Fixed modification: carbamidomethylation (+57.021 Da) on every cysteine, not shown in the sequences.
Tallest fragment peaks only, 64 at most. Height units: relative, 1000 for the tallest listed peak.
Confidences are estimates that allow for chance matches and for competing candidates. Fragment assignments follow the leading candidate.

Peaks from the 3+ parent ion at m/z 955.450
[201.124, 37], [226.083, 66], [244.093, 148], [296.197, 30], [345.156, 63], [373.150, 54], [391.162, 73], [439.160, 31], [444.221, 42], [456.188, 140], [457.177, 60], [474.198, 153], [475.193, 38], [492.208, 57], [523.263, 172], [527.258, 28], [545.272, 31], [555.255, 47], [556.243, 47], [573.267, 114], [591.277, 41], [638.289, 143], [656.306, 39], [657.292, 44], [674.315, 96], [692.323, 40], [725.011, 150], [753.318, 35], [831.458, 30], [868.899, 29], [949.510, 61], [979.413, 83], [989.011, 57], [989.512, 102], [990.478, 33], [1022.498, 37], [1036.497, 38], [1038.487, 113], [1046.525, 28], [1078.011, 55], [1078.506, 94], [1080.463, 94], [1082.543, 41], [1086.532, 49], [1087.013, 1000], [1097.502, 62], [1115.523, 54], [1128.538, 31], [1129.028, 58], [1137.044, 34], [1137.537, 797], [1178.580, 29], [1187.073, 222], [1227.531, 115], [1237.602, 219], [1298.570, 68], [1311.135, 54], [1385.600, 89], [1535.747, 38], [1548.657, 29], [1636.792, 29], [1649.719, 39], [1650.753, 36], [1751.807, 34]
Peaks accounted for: int TV 201.124 | b2-H2O 226.083 | b2 244.093 | b3-H2O 373.150 | b3 391.162 | b4-H2O 474.198 | b4 492.208 | y4 523.263 | b5-H2O 573.267 | b5 591.277 | y5 638.289 | b6-H2O 674.315 | b6 692.323 | y6 753.318 | y15(2+) 868.899 | y8 1022.498 | y18(2+) 1038.487 | y19-H2O(2+) 1078.011 | y19-NH3(2+) 1078.506 | y19(2+) 1087.013 | y20-NH3(2+) 1129.028 | y9 1137.537 | y21(2+) 1187.073 | y22(2+) 1237.602 | y23(2+) 1311.135
Assignment: ENFTVTPPEIALNEGDDRIN[+0.9840]DGQYR
Conf.: low
Other possibilities: ENFTVTPPEIALN[+0.9840]EGDDRINDGQYR, very low
The fragments leave the site open.

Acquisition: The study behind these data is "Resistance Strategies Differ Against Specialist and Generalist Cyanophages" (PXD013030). Recorded for this sample: organism: Synechococcus; treatment: cyanophage infection. Protein digestion was performed with trypsin. Mass spectrometer Q Exactive, fragmentation HCD.